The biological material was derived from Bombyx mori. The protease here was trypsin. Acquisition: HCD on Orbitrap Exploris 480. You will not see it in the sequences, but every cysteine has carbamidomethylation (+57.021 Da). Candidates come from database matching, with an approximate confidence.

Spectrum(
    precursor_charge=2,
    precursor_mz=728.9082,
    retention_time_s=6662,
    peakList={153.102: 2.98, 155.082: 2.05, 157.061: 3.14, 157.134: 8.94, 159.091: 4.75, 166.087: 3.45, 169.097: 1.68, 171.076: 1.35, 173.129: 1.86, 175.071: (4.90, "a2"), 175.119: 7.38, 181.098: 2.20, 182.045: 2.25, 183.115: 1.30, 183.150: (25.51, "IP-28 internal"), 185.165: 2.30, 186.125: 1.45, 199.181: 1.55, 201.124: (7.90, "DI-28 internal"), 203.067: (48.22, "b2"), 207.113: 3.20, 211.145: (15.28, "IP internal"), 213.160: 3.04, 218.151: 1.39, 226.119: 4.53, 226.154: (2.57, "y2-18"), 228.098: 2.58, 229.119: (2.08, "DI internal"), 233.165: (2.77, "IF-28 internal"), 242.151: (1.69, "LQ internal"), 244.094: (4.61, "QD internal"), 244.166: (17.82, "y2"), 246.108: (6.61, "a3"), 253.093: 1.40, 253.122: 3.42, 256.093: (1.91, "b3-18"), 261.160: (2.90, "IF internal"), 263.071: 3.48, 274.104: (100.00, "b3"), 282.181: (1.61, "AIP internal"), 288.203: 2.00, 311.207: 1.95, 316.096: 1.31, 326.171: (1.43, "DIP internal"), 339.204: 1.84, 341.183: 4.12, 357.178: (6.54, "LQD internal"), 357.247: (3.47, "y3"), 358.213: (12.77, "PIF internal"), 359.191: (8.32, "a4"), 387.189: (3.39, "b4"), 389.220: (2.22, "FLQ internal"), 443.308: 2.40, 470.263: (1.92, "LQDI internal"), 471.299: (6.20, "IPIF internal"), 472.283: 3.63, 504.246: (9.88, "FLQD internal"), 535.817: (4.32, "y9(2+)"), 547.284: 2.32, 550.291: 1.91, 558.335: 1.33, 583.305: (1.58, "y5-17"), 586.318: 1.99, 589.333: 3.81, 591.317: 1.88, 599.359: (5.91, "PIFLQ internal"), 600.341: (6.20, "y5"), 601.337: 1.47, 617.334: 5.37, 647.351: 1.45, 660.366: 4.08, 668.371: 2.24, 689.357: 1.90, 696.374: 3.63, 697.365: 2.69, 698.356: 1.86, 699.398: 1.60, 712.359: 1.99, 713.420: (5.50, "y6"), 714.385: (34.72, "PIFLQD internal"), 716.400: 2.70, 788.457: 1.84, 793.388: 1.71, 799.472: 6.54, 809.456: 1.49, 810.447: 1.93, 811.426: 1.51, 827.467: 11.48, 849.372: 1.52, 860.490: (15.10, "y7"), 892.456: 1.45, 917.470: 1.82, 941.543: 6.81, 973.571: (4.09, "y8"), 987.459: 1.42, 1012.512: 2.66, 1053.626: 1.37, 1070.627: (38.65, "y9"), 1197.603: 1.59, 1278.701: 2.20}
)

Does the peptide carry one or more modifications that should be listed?
No, none to report.

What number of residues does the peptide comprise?
It contains 13 residues.

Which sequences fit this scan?
SDAIPIFLQDIPK [0.99]

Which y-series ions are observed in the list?
y2, y3, y5, y6, y7, y8 and y9.

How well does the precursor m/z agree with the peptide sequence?
Compared with the calculated m/z (728.9059), the error amounts to +3.1 ppm.

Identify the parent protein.
Acetyl-CoA hydrolase (A0A8R2AN42), residues 136 to 148.

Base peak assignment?
mz=274.104; ion=b3; description=the first 3 residues (SDA), charge 1+